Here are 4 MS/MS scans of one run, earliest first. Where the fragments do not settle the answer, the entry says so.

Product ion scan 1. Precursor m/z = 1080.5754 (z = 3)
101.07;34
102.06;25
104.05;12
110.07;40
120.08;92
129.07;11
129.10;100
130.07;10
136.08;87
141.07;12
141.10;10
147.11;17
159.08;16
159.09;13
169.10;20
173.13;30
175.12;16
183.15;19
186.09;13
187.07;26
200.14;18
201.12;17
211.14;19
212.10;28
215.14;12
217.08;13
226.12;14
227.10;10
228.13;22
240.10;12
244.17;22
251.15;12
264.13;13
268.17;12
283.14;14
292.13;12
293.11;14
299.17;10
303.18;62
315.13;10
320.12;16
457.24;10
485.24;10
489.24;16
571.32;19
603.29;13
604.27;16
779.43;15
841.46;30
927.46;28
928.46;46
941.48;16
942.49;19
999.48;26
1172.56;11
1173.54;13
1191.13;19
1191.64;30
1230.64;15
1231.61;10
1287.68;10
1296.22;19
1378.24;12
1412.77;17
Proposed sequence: GEQGLYPLPLLNSTLDDGKATLTPSNTPLGR picked at isotope +1 (more likely than not)
Fragment assignments: imm Q 101.07; imm E 102.06; imm Y 136.08; a2 159.08; y1 175.12; b2 187.07; internal PLG 268.17; internal QGL 299.17; b3 315.13; a5 457.24; b5 485.24; y8 841.46; y9 942.49; y23^2 1191.13; y23^2+i 1191.64; y25-NH3^2 1287.68; y25^2 1296.22; y14 1412.77

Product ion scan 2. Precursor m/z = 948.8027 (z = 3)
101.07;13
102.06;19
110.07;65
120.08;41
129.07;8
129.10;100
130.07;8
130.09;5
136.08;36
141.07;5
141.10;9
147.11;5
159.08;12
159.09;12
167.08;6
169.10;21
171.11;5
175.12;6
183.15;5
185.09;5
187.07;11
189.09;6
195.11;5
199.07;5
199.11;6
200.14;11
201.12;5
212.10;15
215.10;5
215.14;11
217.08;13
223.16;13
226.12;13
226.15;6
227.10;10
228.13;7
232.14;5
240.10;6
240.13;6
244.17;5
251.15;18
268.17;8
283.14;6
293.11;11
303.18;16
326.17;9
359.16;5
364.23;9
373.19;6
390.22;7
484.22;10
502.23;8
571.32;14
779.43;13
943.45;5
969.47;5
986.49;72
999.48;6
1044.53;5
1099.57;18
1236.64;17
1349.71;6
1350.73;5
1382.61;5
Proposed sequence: FN[Ammonia-loss]KEQQNAFYEILHLPNLTEEQR (less likely)
Fragment assignments: imm Q 101.07; imm E 102.06; imm H 110.07; imm F 120.08; imm Y 136.08; y1 175.12; y2 303.18; internal ILH 364.23; b3 373.19; b4-H2O 484.22; b4 502.23; y8-NH3 969.47; y8 986.49; y9 1099.57; y10 1236.64; y11 1349.71; b11 1382.61

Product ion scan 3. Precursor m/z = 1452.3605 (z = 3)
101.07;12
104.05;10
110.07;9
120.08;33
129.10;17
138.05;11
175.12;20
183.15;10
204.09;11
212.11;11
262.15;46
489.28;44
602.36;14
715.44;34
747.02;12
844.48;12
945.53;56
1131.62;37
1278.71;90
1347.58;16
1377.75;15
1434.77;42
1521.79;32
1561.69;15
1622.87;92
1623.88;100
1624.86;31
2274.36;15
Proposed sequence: TGMGSDQ[Deamidated]EDSKPITLDTTDFQESFVTSGVFSVTELIQVSR picked at isotope +2 (highly likely)
Modifications: deamidation on Q7; Source protein: Nuclear factor 1 C-type (NFIC, P08651); Stretches of unproven order: T1-I13, T14-L15, D16-V25, T26-S27, G28-V29, S31-V32, Q37-V38
Fragment assignments: imm Q 101.07; imm M 104.05; imm F 120.08; y1 175.12; y2 262.15; y4 489.28; y5 602.36; y6 715.44; y7 844.48; y8 945.53; y10 1131.62; y11 1278.71; b13 1347.58; y13 1434.77; b15 1561.69; y15 1622.87; y15+i 1623.88

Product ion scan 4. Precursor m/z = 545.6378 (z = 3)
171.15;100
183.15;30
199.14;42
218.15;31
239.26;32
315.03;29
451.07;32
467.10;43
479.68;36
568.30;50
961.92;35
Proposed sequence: no peptide assigned

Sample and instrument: The sample originates from Homo sapiens. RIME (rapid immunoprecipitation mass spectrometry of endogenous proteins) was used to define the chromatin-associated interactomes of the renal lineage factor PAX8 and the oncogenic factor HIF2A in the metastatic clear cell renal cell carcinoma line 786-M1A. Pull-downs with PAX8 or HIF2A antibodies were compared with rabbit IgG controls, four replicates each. Conditions of this sample: material: cells; health: clear cell renal cell carcinoma; treatment: anti-PAX8 pull-down. The protease here was trypsin. Instrument = Q Exactive; fragmentation = HCD.